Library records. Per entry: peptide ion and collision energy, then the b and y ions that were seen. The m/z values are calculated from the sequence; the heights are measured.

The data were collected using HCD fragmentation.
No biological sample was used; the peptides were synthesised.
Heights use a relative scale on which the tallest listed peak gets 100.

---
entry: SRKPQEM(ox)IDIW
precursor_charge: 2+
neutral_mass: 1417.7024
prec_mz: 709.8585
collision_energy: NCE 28
mz_values: [205.10, 244.14, 318.18, 372.24, 437.22, 493.76, 551.27, 597.35, 607.81, 693.33, 726.39, 873.42, 986.51, 1047.48, 1101.54, 1175.58, 1214.62]
intensity_values: [19, 4, 11, 6, 6, 11, 100, 5, 40, 1, 6, 5, 6, 2, 24, 1, 8]
ion: ["y1", "b2", "y2", "b3", "b7++", "b8++", "b9++", "b5", "b10++", "y5", "b6", "b7", "b8", "y8", "b9", "y9", "b10"]

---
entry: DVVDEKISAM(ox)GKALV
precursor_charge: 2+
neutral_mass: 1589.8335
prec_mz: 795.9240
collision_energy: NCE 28
mz_values: [118.09, 215.10, 231.17, 302.21, 314.17, 429.20, 430.30, 487.32, 558.24, 581.83, 634.36, 639.34, 645.32, 680.84, 686.34, 688.88, 705.40, 737.38, 792.43, 799.42, 886.45, 905.51, 957.49, 1033.61, 1104.52, 1277.68, 1289.64, 1376.75]
intensity_values: [2, 100, 9, 3, 27, 22, 5, 14, 26, 14, 8, 13, 7, 86, 7, 21, 29, 57, 34, 39, 13, 21, 7, 9, 10, 10, 5, 3]
ion: ["y1", "b2", "y2", "y3", "b3", "b4", "y4", "y5", "b5", "y11++", "y6", "y12++", "b12++", "b13++", "b6", "y13++", "y7", "b14++", "y8", "b7", "b8", "y9", "b9", "y10", "b10", "y12", "b12", "y13"]

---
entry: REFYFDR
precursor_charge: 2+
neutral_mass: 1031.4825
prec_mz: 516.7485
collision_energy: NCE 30
mz_values: [175.12, 286.15, 290.15, 298.64, 374.18, 433.22, 437.21, 596.28, 600.28, 743.35, 747.35, 858.38, 876.39]
intensity_values: [100, 5, 2, 1, 2, 6, 4, 19, 6, 15, 18, 69, 27]
ion: ["y1", "b2", "y2", "b4++", "y5++", "b3", "y3", "b4", "y4", "b5", "y5", "b6", "y6"]

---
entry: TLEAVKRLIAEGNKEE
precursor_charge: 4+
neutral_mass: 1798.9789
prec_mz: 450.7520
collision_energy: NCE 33
mz_values: [148.06, 215.14, 260.12, 277.10, 288.63, 344.18, 399.75, 405.20, 415.22, 456.29, 462.60, 486.28, 508.63, 512.83, 519.24, 529.29, 548.35, 566.98, 576.26, 579.81, 612.87, 641.38, 643.86, 693.39, 698.40, 705.30, 728.91, 776.34, 793.43]
intensity_values: [36, 100, 2, 7, 2, 11, 4, 35, 7, 3, 8, 26, 6, 3, 15, 41, 10, 44, 49, 6, 2, 5, 23, 17, 4, 14, 32, 15, 15]
ion: ["y1", "b2", "y4++", "y2", "y5++", "b3", "b7++", "y3", "b4", "b8++", "y12+++", "y13+++", "b14+++", "b9++", "y4", "y14+++", "b10++", "y15+++", "y5", "y10++", "b11++", "b12++", "y11++", "y12++", "b13++", "y6", "y13++", "y7", "y14++"]

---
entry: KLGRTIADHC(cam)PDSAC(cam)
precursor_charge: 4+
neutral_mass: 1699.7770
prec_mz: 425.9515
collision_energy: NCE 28
mz_values: [179.05, 250.09, 384.87, 417.22, 428.26, 455.56, 484.57, 496.79, 508.25, 576.80, 682.84, 726.36, 855.50, 992.56]
intensity_values: [100, 3, 8, 3, 13, 30, 23, 17, 3, 40, 13, 18, 7, 4]
ion: ["y1", "y2", "b10+++", "b11+++", "b8++", "b12+++", "b13+++", "b9++", "b14+++", "b10++", "b12++", "b13++", "b8", "b9"]

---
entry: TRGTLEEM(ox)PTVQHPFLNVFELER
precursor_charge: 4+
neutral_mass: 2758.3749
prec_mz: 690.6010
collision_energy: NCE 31
mz_values: [175.12, 258.16, 304.16, 329.68, 347.18, 394.20, 416.23, 417.25, 467.72, 529.31, 546.29, 609.32, 632.34, 658.35, 693.36, 700.87, 787.39, 792.43, 814.43, 864.96, 906.47, 913.48, 927.46, 934.43, 984.49, 987.00, 1019.55, 1034.02, 1166.62, 1263.67, 1400.73, 1528.79]
intensity_values: [14, 4, 3, 5, 3, 8, 10, 20, 9, 40, 24, 9, 16, 73, 60, 15, 86, 17, 9, 16, 29, 100, 4, 24, 12, 6, 16, 4, 8, 78, 12, 3]
ion: ["y1", "b2", "y2", "b6++", "y5++", "b7++", "b4", "y3", "b8++", "b5", "y4", "y15+++", "y10++", "b6", "y5", "y11++", "b7", "y6", "y13++", "y14++", "y7", "y15++", "b16++", "b8", "b17++", "y16++", "y8", "b18++", "y9", "y10", "y11", "y12"]

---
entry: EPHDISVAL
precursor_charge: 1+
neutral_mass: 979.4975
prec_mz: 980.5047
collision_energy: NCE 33
mz_values: [203.14, 227.10, 364.16, 479.19, 502.32, 592.27, 679.30, 754.41, 778.37, 849.41, 851.46]
intensity_values: [3, 4, 84, 100, 3, 100, 59, 100, 45, 43, 35]
ion: ["y2", "b2", "b3", "b4", "y5", "b5", "b6", "y7", "b7", "b8", "y8"]

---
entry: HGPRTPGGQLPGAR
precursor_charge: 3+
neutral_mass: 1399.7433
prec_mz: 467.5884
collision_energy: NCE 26
mz_values: [175.12, 195.09, 200.62, 224.62, 257.16, 275.15, 303.18, 352.19, 380.70, 400.23, 426.74, 444.73, 501.27, 513.31, 549.29, 578.30, 603.84, 613.82, 632.35, 641.37, 698.39, 703.36, 755.42, 760.38, 852.47, 888.44, 953.52, 1001.53]
intensity_values: [6, 23, 11, 2, 2, 2, 3, 2, 2, 52, 2, 32, 24, 9, 1, 3, 60, 3, 100, 1, 1, 1, 2, 2, 3, 13, 1, 4]
ion: ["y1", "b2", "y4++", "b4++", "y5++", "b5++", "y3", "b7++", "b8++", "y4", "y9++", "b9++", "b10++", "y5", "b5", "b12++", "y12++", "b13++", "y13++", "y6", "y7", "b7", "y8", "b8", "y9", "b9", "y10", "b10"]

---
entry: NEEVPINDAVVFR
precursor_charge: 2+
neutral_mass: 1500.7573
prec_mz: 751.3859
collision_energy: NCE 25
mz_values: [175.12, 244.09, 322.19, 373.14, 421.26, 472.20, 515.79, 520.32, 565.32, 569.26, 591.36, 629.84, 682.34, 694.36, 706.39, 820.43, 933.52, 1030.57, 1081.52, 1129.64, 1258.68]
intensity_values: [1, 23, 1, 40, 2, 18, 10, 1, 3, 1, 2, 1, 1, 1, 1, 3, 1, 100, 1, 8, 6]
ion: ["y1", "b2", "y2", "b3", "y3", "b4", "y9++", "y4", "y10++", "b5", "y5", "y11++", "b6", "y12++", "y6", "y7", "y8", "y9", "b10", "y10", "y11"]

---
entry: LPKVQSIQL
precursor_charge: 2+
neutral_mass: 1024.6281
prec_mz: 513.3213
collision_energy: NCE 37
mz_values: [132.10, 211.14, 260.16, 327.20, 339.24, 438.31, 566.37, 653.40, 766.48, 815.50, 894.54, 912.55]
intensity_values: [58, 18, 23, 9, 17, 28, 17, 100, 42, 6, 6, 9]
ion: ["y1", "b2", "y2", "b6++", "b3", "b4", "b5", "b6", "b7", "y7", "b8", "y8"]